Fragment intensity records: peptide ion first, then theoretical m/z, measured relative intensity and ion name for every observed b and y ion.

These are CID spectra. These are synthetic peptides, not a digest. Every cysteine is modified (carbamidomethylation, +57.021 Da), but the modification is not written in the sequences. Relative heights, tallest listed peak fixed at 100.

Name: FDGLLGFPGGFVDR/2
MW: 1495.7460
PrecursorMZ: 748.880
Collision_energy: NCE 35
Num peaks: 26
263.103 4 b2
290.146 2 y2
320.124 9 b3
374.193 1 y7^2
389.214 6 y3
433.208 11 b4
532.780 1 y10^2
536.283 3 y4
546.292 22 b5
589.322 3 y11^2
593.304 9 y5
603.314 14 b6
617.833 5 y12^2
650.326 7 y6
675.346 8 y13^2
847.435 2 b8
894.447 25 y8
904.456 3 b9
951.468 100 y9
961.478 1 b10
1064.552 39 y10
1108.546 3 b11
1177.636 1 y11
1207.615 6 b12
1234.658 2 y12
1322.642 3 b13

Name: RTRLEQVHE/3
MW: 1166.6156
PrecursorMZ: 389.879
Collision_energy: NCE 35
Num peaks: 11
129.582 5 b2^2
148.060 13 y1
285.119 7 y2
328.696 5 b5^2
377.690 5 y6^2
384.188 41 y3
392.725 4 b6^2
442.259 38 b7^2
506.265 2 y8^2
510.789 100 b8^2
527.341 3 b4

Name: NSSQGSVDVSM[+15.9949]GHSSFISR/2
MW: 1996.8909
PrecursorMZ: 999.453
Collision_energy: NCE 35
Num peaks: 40
375.235 8 y3
474.194 8 b5
519.245 4 y9^2
522.303 29 y4
562.761 25 y10^2
609.336 29 y5
612.296 4 y11^2
651.773 12 b13^2
660.295 17 b7
696.367 79 y6
719.343 8 y13^2
738.805 12 b15^2
762.859 17 y14^2
775.322 46 b8
791.370 33 y15^2
812.339 50 b16^2
833.426 46 y7
855.399 17 y16^2
868.881 8 b17^2
874.390 25 b9
890.448 79 y8
898.915 67 y17^2
912.397 17 b18^2
942.431 33 y18^2
961.422 17 b10
1037.483 25 y9
1108.458 4 b11
1124.515 100 y10
1165.479 8 b12
1223.584 83 y11
1302.538 25 b13
1338.611 71 y12
1389.570 17 b14
1437.679 21 y13
1476.602 8 b15
1524.711 4 y14
1581.733 21 y15
1623.670 8 b16
1736.754 12 b17
1823.786 12 b18

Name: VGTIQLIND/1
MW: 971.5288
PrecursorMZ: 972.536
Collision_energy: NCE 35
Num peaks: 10
371.229 2 b4
474.256 1 y4
499.287 12 b5
602.314 19 y5
612.372 42 b6
715.398 4 y6
725.456 100 b7
816.446 4 y7
839.499 38 b8
873.468 3 y8

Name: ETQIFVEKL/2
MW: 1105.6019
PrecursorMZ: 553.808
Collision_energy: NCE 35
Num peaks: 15
231.098 3 b2
260.197 25 y2
359.156 6 b3
389.239 55 y3
438.763 7 y7^2
472.240 10 b4
488.308 100 y4
489.287 15 y8^2
619.309 9 b5
635.376 94 y5
718.377 12 b6
748.460 24 y6
847.420 19 b7
876.519 11 y7
975.515 7 b8

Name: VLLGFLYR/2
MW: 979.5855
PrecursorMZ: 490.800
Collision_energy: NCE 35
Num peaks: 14
213.160 45 b2
326.244 14 b3
338.182 7 y2
383.265 6 b4
384.724 18 y6^2
441.266 3 y7^2
451.266 11 y3
530.334 7 b5
598.335 11 y4
643.418 6 b6
655.356 45 y5
768.440 100 y6
806.481 2 b7
881.524 3 y7

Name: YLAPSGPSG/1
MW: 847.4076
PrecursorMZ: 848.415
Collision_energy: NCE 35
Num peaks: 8
260.124 3 y3
317.146 4 y4
404.178 2 y5
501.230 100 y6
572.267 34 y7
589.298 14 b6
685.352 1 y8
773.383 6 b8

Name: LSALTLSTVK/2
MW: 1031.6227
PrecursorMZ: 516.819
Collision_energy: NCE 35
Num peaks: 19
201.123 28 b2
246.181 3 y2
272.160 18 b3
347.229 14 y3
381.242 2 y7^2
385.245 25 b4
416.761 9 y8^2
434.261 37 y4
460.277 13 y9^2
486.292 14 b5
547.345 35 y5
599.376 16 b6
648.393 93 y6
686.408 6 b7
761.477 41 y7
787.456 2 b8
832.514 100 y8
886.524 5 b9
919.546 23 y9

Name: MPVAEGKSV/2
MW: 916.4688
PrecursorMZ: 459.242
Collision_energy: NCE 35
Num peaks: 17
205.118 10 y2
229.101 6 b2
328.169 34 b3
345.195 7 y7^2
357.186 1 b7^2
390.235 14 y4
393.721 100 y8^2
399.206 7 b4
400.702 6 b8^2
519.277 16 y5
528.249 10 b5
585.270 2 b6
590.314 45 y6
689.383 32 y7
713.365 27 b7
786.436 33 y8
800.397 3 b8